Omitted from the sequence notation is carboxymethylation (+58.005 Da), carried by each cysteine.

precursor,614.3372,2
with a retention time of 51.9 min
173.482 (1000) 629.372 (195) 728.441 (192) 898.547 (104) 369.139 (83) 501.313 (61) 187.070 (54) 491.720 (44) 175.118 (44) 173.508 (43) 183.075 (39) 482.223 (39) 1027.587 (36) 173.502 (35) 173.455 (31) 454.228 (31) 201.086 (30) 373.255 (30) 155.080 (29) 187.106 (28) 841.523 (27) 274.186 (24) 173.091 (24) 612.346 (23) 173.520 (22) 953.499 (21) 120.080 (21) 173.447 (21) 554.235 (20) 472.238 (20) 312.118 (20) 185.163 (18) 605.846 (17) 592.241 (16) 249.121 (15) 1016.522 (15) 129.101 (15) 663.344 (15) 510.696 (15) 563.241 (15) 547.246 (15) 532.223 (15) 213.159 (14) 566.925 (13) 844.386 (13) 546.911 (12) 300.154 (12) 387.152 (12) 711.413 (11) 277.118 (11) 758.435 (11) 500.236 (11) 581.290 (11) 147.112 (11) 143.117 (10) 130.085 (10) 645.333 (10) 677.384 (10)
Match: EAEGLVQQVVR
How sure: 0.99
Modifications: none | Bonds covered: 9 of 10 | Precursor neutral mass: 1226.660 Da
Labelled peaks: y1+ = 175.118, y2+ = 274.186, y3+ = 373.255, y4+ = 501.313, y5+ = 629.372, y6+ = 728.441, y7+ = 841.523, y8+ = 898.547, y9+ = 1027.587, b2+ = 201.086, b4+ = 387.152, b5+ = 500.236, y5-NH3+ = 612.346, y6-NH3+ = 711.413, b2-H2O+ = 183.075, b3-H2O+ = 312.118, b4-H2O+ = 369.139, b5-H2O+ = 482.223, b6-H2O+ = 581.290, a2+ = 173.091, a5+ = 472.238, internal-EGL = 300.154

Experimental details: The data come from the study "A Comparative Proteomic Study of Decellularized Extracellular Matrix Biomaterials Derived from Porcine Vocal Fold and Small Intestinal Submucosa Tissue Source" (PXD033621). The sample comes from Sus scrofa. Conditions of this sample: material: vocal fold; treatment: decellularized. Protein digestion was performed with trypsin. The data come from Orbitrap Fusion.